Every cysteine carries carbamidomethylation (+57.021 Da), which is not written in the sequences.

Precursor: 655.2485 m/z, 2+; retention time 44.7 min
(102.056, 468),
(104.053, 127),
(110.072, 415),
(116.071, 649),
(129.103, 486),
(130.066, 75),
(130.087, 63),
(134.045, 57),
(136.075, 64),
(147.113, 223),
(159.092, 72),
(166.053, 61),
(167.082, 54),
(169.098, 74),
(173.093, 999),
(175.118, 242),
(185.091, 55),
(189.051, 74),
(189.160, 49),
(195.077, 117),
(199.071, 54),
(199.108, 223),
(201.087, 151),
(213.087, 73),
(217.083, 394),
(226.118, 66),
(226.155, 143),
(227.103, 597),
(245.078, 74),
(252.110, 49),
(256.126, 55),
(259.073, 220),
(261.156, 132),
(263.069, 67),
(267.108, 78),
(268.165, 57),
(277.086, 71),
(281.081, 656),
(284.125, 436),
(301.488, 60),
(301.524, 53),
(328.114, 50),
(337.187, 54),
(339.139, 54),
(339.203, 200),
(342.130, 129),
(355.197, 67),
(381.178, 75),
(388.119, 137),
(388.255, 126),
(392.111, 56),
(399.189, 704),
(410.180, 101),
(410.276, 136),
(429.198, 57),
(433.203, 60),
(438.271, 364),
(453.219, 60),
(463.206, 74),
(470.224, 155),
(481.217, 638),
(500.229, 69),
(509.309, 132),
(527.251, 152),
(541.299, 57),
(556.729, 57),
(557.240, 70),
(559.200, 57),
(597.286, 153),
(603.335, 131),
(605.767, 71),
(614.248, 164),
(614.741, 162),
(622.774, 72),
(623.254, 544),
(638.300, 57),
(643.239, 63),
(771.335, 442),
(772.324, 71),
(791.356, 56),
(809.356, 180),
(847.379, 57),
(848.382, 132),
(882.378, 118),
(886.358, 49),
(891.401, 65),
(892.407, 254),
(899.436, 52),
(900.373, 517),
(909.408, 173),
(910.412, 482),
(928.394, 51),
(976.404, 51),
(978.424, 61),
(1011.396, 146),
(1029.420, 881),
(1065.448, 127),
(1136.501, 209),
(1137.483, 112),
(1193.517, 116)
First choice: KPEDWDEEM[+15.9949]D (confidence 99%)
Mass error: +0.6 ppm
Share of listed intensity explained: 24%
Bonds covered: 7 of 9
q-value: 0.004
Measured neutral mass: 1308.482 Da
Termini: one end was not made by the enzyme
Matched peaks:
1029.420  b8
281.081  y2
900.373  b7
102.056  Imm-E
771.335  b6
217.083  y2-CH4SO
470.224  b4
226.155  b2
342.130  int PED
104.053  Imm-M
159.092  Imm-W
263.069  y2-H2O
355.197  b3
643.239  int PEDWD
134.045  y1
392.111  y3-H2O
337.187  b3-H2O

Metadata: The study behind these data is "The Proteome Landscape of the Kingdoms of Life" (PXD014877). Recorded for this sample: organism: Gallus gallus; fraction: high-pH fraction 7. The peptides come from proteins digested with trypsin. Mass spectrometer: Q Exactive. Fragmentation method: HCD.